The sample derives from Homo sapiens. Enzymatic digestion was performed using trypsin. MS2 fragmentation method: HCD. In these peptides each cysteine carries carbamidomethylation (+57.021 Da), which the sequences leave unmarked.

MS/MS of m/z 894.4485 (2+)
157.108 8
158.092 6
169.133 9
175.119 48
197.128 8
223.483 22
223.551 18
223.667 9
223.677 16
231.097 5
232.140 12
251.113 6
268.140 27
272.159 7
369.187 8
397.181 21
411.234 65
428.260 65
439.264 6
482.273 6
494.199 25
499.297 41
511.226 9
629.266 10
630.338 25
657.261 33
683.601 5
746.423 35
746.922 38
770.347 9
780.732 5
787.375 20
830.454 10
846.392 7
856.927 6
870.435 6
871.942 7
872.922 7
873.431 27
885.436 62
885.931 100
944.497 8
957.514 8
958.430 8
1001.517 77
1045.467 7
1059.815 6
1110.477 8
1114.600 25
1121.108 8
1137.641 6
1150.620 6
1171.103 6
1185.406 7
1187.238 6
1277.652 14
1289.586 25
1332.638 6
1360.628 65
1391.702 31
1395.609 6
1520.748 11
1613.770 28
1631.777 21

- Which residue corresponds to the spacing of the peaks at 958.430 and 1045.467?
  The gap amounts to 87.037; the matching residue is serine (S) at residue mass 87.032.

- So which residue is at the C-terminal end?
  Arginine, written R.

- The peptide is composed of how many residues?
  It has 16 residues.

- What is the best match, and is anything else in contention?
  (pyro)-QRENYLGNSLMAPVGR
Confidence: 99%
Close rivals: nothing close

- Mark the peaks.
  885.93 prec-NH3++, 1001.52 y10, 1360.63 b12, 411.23 y4-NH3, 428.26 y4, 885.44 prec-H2O++, 175.12 y1, 499.30 y5, 657.26 b5-NH3, 1391.70 y13, 1613.77 b15, 268.14 b2, 1289.59 b11, 1114.60 y11, 630.34 y6, 494.20 b4-NH3, 397.18 b3, 787.38 b6, 1277.65 y12, 232.14 y2, 1520.75 y14, 830.45 y8, 169.13 PV-CO internal, 770.35 b6-NH3, 511.23 b4, 369.19 a3, 944.50 y9, 157.11 y1-H2O, 958.43 b8, 197.13 PV internal, 1045.47 b9, 1332.64 a12, 482.27 y5-NH3, 251.11 b2-NH3, 158.09 y1-NH3

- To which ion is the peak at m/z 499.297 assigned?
  That's y5 at m/z 499.297, in other words the last 5 residues (APVGR), charge 1+.